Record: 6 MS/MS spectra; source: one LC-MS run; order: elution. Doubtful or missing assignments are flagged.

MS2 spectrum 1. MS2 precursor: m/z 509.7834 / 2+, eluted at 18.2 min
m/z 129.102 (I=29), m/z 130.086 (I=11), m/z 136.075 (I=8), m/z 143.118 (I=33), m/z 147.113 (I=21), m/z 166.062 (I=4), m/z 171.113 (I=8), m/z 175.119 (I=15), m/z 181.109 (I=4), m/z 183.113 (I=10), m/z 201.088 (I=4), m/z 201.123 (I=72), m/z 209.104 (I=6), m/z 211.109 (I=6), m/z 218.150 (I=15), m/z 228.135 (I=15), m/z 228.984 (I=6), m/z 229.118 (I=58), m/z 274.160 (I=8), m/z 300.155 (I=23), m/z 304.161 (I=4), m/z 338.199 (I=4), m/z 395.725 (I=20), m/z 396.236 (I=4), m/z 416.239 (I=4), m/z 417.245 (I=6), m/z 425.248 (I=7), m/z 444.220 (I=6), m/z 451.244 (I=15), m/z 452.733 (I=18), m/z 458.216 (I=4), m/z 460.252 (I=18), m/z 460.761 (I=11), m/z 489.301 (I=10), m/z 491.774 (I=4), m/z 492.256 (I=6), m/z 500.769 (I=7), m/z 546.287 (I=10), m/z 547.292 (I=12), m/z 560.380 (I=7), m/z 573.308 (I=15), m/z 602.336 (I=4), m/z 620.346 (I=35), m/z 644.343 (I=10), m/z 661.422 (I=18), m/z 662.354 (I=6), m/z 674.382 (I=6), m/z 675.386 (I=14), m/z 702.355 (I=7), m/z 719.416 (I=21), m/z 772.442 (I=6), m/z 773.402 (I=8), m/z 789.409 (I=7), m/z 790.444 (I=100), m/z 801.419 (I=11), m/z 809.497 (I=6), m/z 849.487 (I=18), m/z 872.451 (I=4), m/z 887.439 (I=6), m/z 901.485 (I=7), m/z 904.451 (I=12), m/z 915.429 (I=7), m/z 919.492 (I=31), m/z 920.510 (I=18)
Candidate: VEAVMK[+14.0157]EAK
P(correct): 65%
Close rivals: VEAVMKE[+14.0157]AK, 20%
The peaks do not settle the modification site.
Annotation for the leading candidate: 147.11: y1 | 218.15: y2 | 489.30: y4 | 620.35: y5 | 719.42: y6 | 790.44: y7 | 395.73: y7^2 | 919.49: y8 | 460.25: y8^2 | 229.12: b2 | 300.16: b3 | 801.42: b7 | 872.45: b8 | 129.10: y1-H2O | 130.09: y1-NH3 | 602.34: y5-H2O | 772.44: y7-H2O | 901.49: y8-H2O | 451.24: y8-H2O^2 | 211.11: b2-H2O | 201.12: a2 | 500.77: p-H2O^2 | 143.12: internal AV-CO | 171.11: internal AV | 201.09: internal EA | 274.16: internal MK[+14.0157]

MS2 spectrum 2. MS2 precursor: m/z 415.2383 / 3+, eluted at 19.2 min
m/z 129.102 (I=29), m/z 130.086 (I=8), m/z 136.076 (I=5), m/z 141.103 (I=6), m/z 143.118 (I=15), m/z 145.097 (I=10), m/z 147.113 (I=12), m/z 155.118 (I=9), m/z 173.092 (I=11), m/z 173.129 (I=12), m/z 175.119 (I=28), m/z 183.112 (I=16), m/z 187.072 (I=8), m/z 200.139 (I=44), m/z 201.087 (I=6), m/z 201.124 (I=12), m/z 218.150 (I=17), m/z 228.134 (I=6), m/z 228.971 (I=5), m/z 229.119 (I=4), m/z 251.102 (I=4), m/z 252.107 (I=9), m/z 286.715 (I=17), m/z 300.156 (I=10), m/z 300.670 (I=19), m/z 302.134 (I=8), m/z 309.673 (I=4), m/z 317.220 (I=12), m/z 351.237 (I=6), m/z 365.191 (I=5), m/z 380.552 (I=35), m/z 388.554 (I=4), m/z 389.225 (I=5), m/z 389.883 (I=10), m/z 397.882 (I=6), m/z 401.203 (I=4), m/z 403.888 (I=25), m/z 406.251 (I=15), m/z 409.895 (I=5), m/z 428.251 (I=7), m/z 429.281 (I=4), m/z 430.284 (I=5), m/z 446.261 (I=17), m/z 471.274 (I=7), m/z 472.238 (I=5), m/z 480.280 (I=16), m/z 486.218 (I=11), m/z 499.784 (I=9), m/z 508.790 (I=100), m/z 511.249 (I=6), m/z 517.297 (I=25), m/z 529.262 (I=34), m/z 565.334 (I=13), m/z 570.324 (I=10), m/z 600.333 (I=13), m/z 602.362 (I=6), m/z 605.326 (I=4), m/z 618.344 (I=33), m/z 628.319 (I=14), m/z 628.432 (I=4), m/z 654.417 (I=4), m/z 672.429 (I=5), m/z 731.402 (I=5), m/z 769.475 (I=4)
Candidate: K[+14.0157]EEQIEVRAK
P(correct): 35%
Annotation: 147.11: y1 | 218.15: y2 | 602.36: y5 | 401.20: b3 | 529.26: b4 | 129.10: y1-H2O | 130.09: y1-NH3 | 200.14: y2-H2O | 201.12: y2-NH3 | 511.25: b4-H2O

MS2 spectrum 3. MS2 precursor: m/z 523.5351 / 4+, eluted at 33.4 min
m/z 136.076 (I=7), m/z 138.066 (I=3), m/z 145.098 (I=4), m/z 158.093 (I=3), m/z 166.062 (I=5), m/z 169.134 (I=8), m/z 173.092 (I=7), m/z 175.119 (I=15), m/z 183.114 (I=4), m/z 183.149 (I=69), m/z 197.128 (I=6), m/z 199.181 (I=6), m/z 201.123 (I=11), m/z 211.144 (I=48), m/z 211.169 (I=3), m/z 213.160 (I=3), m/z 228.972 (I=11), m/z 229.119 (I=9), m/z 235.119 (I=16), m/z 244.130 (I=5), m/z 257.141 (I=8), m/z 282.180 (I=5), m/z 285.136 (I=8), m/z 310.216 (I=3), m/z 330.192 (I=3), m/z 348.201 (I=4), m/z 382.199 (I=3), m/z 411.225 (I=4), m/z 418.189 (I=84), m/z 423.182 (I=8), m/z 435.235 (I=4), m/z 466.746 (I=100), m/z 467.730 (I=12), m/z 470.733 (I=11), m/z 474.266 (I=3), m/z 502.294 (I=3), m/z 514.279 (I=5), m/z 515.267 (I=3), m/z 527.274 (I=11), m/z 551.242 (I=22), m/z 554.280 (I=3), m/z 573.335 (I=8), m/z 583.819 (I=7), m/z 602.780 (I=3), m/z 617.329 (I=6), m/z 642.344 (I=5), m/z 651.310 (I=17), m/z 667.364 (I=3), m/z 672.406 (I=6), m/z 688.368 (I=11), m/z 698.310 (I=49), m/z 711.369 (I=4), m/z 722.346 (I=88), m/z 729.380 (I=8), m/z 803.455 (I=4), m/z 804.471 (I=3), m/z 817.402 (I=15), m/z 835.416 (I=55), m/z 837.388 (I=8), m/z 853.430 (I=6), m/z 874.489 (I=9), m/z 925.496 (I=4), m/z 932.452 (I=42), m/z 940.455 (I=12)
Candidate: K[+14.0157]ELEQSPIVLSGELHNQR
P(correct): 50%
Close rivals: KE[+14.0157]LEQSPIVLSGELHNQR, 15%; KELE[+14.0157]QSPIVLSGELHNQR, 15%
The peaks do not settle the modification site.
Annotation for the leading candidate: 175.12: y1 | 554.28: y4 | 667.36: y5 | 853.43: y7 | 940.46: y8 | 470.73: y8^2 | 527.27: y9^2 | 642.34: b5 | 729.38: b6 | 158.09: y1-NH3 | 835.42: y7-H2O | 711.37: b6-H2O

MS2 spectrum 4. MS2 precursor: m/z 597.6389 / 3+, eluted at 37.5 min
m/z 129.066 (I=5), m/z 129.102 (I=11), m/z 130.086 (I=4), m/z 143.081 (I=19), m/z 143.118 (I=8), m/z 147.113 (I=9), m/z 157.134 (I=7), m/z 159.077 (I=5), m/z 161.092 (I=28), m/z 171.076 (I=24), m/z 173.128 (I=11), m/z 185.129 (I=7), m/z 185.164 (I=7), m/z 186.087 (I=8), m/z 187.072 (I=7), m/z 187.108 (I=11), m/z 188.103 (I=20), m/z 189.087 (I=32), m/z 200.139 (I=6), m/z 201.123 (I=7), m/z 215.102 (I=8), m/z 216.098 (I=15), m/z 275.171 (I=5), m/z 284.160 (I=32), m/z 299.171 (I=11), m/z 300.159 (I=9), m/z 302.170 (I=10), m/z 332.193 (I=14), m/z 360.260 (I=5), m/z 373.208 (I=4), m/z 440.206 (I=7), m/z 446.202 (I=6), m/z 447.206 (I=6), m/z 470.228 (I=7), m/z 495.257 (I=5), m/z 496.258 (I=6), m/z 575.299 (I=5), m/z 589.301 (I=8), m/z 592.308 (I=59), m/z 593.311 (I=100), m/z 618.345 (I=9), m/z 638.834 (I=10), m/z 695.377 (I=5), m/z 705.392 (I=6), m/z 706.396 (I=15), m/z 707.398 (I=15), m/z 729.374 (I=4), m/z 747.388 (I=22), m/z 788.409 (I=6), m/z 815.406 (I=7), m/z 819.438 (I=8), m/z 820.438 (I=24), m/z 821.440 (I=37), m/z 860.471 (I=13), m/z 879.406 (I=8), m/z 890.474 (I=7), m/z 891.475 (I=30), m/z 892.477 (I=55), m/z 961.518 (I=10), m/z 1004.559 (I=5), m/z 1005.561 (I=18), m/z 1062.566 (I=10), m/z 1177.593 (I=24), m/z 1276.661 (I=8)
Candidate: NTGELVDTTIEEEAK[+14.0157]K
P(correct): 85%
Annotation: 147.11: y1 | 360.26: y3 | 618.35: y5 | 747.39: y6 | 860.47: y7 | 961.52: y8 | 1062.57: y9 | 1177.59: y10 | 589.30: y10^2 | 1276.66: y11 | 638.83: y11^2 | 695.38: y12^2 | 788.41: y14^2 | 216.10: b2 | 129.10: y1-H2O | 130.09: y1-NH3 | 729.37: y6-H2O | 188.10: a2

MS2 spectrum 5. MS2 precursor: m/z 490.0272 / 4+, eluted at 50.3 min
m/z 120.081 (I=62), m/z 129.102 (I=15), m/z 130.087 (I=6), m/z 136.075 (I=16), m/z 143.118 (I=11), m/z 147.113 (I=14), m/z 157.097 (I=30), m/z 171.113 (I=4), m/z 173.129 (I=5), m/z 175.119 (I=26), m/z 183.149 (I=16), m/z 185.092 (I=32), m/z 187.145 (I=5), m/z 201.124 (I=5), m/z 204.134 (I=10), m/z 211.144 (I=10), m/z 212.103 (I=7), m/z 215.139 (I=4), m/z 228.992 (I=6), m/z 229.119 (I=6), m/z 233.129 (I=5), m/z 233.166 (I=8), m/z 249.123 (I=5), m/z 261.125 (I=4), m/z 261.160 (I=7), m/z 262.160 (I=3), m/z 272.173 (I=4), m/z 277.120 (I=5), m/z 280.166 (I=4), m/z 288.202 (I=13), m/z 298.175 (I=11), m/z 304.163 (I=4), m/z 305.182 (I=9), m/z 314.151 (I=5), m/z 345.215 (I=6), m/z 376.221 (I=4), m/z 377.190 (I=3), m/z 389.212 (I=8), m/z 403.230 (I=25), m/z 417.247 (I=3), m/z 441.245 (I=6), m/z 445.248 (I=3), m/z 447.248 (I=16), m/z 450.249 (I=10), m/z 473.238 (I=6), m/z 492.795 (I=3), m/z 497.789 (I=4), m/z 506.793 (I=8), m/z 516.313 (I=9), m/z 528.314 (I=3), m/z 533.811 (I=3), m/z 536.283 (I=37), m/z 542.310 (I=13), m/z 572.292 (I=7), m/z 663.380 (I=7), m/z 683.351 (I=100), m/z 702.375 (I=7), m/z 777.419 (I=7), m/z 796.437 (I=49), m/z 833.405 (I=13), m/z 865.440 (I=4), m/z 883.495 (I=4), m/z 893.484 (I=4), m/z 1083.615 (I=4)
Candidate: unassigned

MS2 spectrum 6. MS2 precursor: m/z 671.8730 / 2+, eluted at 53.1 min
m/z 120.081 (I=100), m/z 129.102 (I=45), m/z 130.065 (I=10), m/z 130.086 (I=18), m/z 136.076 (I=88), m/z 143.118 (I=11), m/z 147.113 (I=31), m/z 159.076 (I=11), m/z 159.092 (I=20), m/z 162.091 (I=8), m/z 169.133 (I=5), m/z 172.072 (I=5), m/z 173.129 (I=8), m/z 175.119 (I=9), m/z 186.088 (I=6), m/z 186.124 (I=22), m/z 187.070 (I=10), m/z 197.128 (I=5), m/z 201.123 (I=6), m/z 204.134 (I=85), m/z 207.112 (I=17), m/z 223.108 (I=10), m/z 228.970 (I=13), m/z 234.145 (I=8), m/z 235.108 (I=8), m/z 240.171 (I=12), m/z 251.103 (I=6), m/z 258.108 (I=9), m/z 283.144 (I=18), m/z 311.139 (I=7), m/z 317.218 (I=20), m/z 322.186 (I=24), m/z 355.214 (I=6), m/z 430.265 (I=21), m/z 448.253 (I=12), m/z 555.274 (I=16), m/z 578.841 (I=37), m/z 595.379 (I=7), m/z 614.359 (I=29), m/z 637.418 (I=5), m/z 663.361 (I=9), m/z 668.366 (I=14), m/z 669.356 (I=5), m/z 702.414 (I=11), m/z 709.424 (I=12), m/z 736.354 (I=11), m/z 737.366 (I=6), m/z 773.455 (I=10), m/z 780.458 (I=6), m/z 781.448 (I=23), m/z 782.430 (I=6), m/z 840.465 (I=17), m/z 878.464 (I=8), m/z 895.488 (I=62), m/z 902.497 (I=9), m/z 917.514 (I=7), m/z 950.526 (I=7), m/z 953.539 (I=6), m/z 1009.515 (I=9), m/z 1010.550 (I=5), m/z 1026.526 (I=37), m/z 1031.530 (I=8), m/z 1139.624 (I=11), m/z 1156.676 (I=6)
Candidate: DAPK[+14.0157]ELLNMIGK
P(correct): 85%
Annotation: 147.11: y1 | 204.13: y2 | 317.22: y3 | 448.25: y4 | 917.51: y8 | 1156.68: y10 | 578.84: y10^2 | 614.36: y11^2 | 187.07: b2 | 555.27: b5 | 668.37: b6 | 781.45: b7 | 895.49: b8 | 1026.53: b9 | 1139.62: b10 | 129.10: y1-H2O | 130.09: y1-NH3 | 186.12: y2-H2O | 878.46: b8-NH3 | 1009.52: b9-NH3 | 159.08: a2 | 663.36: p-NH3^2 | 240.17: internal PK[+14.0157] | 595.38: internal PK[+14.0157]ELL | 709.42: internal PK[+14.0157]ELLN

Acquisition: Recorded for this sample: organism: Metallosphaera javensis and Candidatus Micrarchaeota ARM-1; material: whole cells; treatment: co-culture with symbiont ARM-1. The digest was prepared with trypsin. MS/MS on Orbitrap Exploris 480, fragmentation by HCD.